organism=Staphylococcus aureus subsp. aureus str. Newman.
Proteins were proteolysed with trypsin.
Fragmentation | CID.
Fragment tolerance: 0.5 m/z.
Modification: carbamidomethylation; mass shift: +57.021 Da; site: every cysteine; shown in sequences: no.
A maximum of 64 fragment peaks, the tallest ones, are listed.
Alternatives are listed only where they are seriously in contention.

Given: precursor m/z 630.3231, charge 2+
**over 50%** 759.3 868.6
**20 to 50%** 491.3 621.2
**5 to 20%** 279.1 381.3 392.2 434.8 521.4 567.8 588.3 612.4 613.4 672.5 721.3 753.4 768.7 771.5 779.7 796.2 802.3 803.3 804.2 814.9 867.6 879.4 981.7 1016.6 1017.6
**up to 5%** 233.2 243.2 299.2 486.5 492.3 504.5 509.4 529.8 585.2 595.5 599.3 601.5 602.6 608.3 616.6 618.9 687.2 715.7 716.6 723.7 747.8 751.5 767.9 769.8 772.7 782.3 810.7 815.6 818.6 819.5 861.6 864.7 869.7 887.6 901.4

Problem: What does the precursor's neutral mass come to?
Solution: 1258.632 Da, found by subtracting 1.00728 from the m/z and multiplying the difference by 2.

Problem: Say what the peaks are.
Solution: y3 (381.3) | y4 (509.4) | y5 (672.5) | y6 (771.5) | y7 (868.6) | y7^2 (434.8) | y8 (981.7) | y8^2 (491.3) | b2 (279.1) | b3 (392.2) | b5 (588.3) | b6 (751.5) | y6-H2O (753.4) | prec-H2O^2 (621.2) | y6+i (772.7) | y7+i (869.7)

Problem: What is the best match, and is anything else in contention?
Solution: YDLPVYQPEK[+8.0142] (high)

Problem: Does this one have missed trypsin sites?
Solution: Missed sites: 0.